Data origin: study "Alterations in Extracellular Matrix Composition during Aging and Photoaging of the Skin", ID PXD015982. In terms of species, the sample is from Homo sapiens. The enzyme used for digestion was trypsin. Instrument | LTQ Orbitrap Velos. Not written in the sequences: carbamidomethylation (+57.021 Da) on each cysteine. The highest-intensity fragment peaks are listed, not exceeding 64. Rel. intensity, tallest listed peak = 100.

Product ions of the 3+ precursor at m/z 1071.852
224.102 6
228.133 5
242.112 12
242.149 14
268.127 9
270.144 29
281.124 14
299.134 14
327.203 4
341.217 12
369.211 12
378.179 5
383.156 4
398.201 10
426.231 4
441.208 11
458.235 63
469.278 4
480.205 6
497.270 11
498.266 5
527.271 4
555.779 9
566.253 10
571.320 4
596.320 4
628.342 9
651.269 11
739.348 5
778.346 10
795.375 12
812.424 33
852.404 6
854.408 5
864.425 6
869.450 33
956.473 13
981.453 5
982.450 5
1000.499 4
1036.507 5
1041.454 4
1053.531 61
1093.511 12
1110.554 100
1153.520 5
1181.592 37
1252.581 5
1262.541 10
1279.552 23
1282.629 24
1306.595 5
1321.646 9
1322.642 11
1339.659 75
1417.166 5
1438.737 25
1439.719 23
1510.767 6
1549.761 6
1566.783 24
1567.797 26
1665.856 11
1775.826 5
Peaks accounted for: b3-H2O+ at 224.102, int VGA at 228.133, b3+ at 242.112, int GPP[Oxidation] at 268.127, int P[Oxidation]GV at 270.144, b4-H2O+ at 281.124, b4+ at 299.134, int VVGA at 327.203, int P[Oxidation]GVV at 369.211, b5-H2O+ at 378.179, y8-NH3++ at 398.201, int P[Oxidation]GVVG at 426.231, y4-NH3+ at 441.208, y4+ at 458.235, int P[Oxidation]GVVGA at 497.270, y11++ at 527.271, y12++ at 555.779, b7+ at 566.253, y5+ at 571.320, y6+ at 628.342, y8+ at 812.424, y9+ at 869.450, y10+ at 956.473, y11-NH3+ at 1036.507, y11+ at 1053.531, y12+ at 1110.554, y13+ at 1181.592, b14-NH3+ at 1262.541, b14+ at 1279.552, y14+ at 1282.629, y15-H2O+ at 1321.646, y15-NH3+ at 1322.642, y15+ at 1339.659, y16+ at 1438.737, y18-NH3+ at 1549.761, y18+ at 1566.783, y18+ isotope at 1567.797, y19+ at 1665.856, b20+ at 1775.826
Assignment: GPSGPP[Oxidation]GP[Oxidation]DGNKGEP[Oxidation]GVVGAVGTAGPSGPSGLPGER
Reliability: 0.65